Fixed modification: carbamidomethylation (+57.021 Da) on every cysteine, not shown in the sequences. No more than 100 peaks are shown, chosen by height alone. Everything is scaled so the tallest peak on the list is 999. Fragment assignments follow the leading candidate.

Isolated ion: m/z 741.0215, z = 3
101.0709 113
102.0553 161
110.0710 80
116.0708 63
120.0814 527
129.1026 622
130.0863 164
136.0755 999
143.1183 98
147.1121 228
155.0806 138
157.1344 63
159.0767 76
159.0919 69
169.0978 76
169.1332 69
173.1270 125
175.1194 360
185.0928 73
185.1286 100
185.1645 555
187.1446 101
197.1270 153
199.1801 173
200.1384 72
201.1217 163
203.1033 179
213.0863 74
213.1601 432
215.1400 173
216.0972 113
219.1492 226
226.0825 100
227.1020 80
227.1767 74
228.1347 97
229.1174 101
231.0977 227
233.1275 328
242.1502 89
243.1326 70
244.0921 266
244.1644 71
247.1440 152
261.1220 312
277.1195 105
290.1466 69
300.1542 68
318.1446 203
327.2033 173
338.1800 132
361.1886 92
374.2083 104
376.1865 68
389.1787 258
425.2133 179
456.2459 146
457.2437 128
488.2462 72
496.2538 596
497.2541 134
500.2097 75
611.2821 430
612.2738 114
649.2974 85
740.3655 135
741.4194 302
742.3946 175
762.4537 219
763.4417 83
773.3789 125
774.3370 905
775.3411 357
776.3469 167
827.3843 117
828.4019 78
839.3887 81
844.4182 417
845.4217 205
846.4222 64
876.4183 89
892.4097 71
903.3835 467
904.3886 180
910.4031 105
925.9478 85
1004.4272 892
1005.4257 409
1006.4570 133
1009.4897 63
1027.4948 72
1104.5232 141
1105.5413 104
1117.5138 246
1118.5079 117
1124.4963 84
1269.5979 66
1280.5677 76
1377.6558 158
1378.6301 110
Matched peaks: 175.1194 y1 +R, 338.1800 y2 +Y, 425.2133 y3 +S, 496.2538 y4 +A, 611.2821 y5 +D, 774.3370 y6 +Y, 903.3835 y7 +E, 1004.4272 y8 +T, 1117.5138 y9 +I, 1280.5677 y10 +Y, 1377.6558 y11 +P, 213.1601 b2 +VL, 327.2033 b3 +N, 456.2459 b4 +E, 773.3789 b7 +PGY, 844.4182 b8 +A, 1104.5232 b10 +PY, 827.3843 b8-NH3, 185.1645 a2, 155.0806 internal-PG, 159.0767 internal-AS, 169.0978 internal-AP, 187.1446 internal-IT-CO, 197.1270 internal-IT-H2O, 200.1384 internal-LN-CO, 203.1033 internal-TE-CO, 213.0863 internal-TE-H2O, 215.1400 internal-IT, 216.0972 internal-NE-CO, 226.0825 internal-NE-H2O, 227.1020 internal-EP, 228.1347 internal-LN, 231.0977 internal-TE, 233.1275 internal-PY-CO, 244.0921 internal-NE, 261.1220 internal-PY, 318.1446 internal-PGY, 374.2083 internal-PYI, 389.1787 internal-PGYA, 649.2974 internal-PGYAPY, 102.0553 E immonium, 136.0755 Y immonium, 497.2541 y4 iso1, 775.3411 y6 iso1, 776.3469 y6 iso2, 845.4217 b8 iso1, 846.4222 b8 iso2, 904.3886 y7 iso1, 1005.4257 y8 iso1, 1118.5079 y9 iso1
Top candidate: VLNEPGYAPYITEYDASYR (confidence 99%)
Mods: none
Monoisotopic mass: 2220.0375 Da
Intensity explained: 66%
Bonds covered: 15 of 18
Precursor neutral mass: 2220.043 Da

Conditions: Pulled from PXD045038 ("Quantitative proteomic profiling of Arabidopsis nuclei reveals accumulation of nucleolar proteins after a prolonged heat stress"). The material is from Arabidopsis thaliana. The sample: strain: Col-0; material: seedling nuclei; time: 15-day-old seedlings; medium: MS medium with 1% sucrose; extract: nuclear protein extract. Digested with trypsin. Spectrometer: Q Exactive Plus.